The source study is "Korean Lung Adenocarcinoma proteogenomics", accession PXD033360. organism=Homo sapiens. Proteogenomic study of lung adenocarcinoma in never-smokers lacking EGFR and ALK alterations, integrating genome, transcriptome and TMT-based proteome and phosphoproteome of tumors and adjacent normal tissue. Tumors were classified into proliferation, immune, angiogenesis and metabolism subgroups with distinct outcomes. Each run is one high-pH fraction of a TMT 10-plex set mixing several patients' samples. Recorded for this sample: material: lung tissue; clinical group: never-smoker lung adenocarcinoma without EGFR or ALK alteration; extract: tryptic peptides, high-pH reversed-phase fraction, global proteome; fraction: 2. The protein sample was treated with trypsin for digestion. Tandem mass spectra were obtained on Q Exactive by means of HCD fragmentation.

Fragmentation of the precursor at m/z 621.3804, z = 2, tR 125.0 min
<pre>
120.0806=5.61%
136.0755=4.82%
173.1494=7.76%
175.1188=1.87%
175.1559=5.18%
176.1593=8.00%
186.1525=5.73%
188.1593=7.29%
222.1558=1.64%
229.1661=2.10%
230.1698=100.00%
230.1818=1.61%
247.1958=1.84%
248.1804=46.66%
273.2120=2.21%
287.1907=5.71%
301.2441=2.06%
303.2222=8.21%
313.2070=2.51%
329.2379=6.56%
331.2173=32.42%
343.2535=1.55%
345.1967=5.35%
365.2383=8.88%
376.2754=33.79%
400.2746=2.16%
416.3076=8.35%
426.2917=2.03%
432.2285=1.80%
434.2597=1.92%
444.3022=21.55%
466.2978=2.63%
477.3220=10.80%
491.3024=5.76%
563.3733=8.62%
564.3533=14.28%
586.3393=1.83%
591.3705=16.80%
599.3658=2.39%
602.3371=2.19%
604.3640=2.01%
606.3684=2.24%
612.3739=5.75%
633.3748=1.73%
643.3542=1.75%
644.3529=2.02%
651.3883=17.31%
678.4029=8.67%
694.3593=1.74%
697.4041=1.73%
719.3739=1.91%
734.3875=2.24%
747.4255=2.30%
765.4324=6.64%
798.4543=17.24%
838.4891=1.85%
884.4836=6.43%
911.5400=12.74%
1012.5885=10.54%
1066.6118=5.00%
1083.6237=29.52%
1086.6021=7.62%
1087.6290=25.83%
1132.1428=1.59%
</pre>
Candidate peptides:
- (tmt)-TLFSSTK(tmt) | 65%
- (tmt)-TLSFSTK(tmt) | 10%
Neutral mass: 1240.746 Da
Peak identities for the first candidate:
376.2754  y1
477.3220  y2
564.3533  y3
651.3883  y4
798.4543  y5
911.5400  y6
331.2173  b1
444.3022  b2
591.3705  b3
678.4029  b4
765.4324  b5
633.3748  y4-H2O
426.2917  b2-H2O
747.4255  b5-H2O
303.2222  a1
416.3076  a2
563.3733  a3
612.3739  precursor-H2O^2
120.0806  immonium F
230.1698  whole tag